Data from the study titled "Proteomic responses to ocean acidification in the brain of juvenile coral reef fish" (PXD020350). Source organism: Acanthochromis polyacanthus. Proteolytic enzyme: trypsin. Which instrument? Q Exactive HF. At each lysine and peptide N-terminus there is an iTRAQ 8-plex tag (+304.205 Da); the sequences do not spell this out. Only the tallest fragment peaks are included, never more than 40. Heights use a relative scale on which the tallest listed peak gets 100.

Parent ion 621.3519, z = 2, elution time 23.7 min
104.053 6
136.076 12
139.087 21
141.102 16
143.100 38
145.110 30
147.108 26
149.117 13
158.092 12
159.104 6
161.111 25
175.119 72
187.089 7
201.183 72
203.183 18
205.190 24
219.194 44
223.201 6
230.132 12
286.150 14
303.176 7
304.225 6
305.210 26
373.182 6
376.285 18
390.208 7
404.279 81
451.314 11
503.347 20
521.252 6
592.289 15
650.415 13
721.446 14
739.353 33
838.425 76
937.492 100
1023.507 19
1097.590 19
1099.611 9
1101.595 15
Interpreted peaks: 175.119 = y1, 303.176 = y2, 390.208 = y3, 521.252 = y4, 592.289 = y5, 739.353 = y6, 838.425 = y7, 404.279 = b1, 503.347 = b2, 650.415 = b3, 721.446 = b4, 158.092 = y1-NH3, 286.150 = y2-NH3, 373.182 = y3-NH3, 376.285 = a1, 104.053 = immonium M, 305.210 = cleaved tag
Assignment: VVFAMSQR
Certainty: 99%
Competing matches: none
Mods: only the fixed ones | Elemental formula: C48[13C]7H92N15[15N]O14S | Precursor mass error: -1.0 ppm | Explained intensity: 44% | Bonds covered: 7 of 7 | From protein: ATPase H+ transporting accessory protein 1a (A0A3Q1G0J0) | Residues: 307-314 | Protein's organism: Acanthochromis polyacanthus | Residues the ladder does not order: none